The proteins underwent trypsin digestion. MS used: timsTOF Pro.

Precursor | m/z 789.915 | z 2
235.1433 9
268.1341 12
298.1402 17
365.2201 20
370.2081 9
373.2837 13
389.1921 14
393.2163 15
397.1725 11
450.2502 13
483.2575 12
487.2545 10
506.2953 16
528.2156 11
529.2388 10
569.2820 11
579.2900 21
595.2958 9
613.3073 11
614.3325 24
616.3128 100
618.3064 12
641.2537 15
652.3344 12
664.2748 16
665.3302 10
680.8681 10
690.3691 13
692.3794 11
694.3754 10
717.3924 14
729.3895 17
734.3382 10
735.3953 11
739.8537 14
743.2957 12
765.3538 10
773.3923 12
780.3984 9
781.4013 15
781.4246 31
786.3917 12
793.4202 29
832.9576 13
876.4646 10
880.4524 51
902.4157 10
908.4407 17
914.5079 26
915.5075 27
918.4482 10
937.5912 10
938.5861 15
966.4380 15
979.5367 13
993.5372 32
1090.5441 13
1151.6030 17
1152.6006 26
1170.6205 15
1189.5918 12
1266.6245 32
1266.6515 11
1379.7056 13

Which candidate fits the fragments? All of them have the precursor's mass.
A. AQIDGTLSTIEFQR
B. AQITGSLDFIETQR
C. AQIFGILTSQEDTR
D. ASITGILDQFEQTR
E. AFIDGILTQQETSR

A

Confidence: 99%
Identified fragments:
  450.25 y3
  579.29 y4
  690.37 y12(2+)
  692.38 y5
  781.40 parent-17(2+)
  786.39 b8
  793.42 y6
  880.45 y7
  993.54 y8
  1151.60 y10
  1266.62 y11
  1379.71 y12